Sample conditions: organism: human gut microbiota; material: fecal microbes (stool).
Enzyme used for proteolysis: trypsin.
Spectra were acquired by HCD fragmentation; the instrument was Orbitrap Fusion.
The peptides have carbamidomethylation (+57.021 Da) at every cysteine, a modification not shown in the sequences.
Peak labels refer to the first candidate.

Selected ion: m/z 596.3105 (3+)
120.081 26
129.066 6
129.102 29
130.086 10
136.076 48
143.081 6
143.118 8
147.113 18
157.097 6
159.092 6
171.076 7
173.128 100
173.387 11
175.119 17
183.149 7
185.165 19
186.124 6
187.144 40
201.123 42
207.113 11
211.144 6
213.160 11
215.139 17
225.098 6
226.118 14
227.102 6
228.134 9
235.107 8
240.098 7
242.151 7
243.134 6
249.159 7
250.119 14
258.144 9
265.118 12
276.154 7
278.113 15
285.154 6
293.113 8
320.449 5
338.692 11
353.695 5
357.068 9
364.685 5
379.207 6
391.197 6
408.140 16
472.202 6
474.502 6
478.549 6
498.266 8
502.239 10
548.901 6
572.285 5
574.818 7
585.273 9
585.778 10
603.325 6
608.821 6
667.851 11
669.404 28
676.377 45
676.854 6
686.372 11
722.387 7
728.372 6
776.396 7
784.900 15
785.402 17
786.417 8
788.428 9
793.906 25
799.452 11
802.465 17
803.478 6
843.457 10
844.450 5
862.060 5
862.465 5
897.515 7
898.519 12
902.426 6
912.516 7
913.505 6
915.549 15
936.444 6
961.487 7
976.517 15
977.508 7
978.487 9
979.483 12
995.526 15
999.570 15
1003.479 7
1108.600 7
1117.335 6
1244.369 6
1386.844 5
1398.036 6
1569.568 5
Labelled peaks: 147.113 y1 | 276.154 y2 | 686.372 y6 | 799.452 y7 | 898.519 y8 | 999.570 y9 | 676.854 y12(2+) | 793.906 y14(2+) | 201.123 b2 | 129.102 y1-H2O | 130.086 y1-NH3 | 258.144 y2-H2O | 572.285 y5-NH3 | 667.851 y12-H2O(2+) | 784.900 y14-H2O(2+) | 785.402 y14-NH3(2+) | 173.128 a2 | 136.076 Imm-Y
Potential peptides:
  TVAYTN(deam)HTVLPEALEK (95%)
Modifications: deamidation on N6
Molecular formula: C80H127N19O27
Calculated monoisotopic mass: 1785.9149 Da
Explained intensity: 33%
Backbone bonds with an ion: 8 of 15
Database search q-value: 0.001
Precursor neutral mass: 1785.910 Da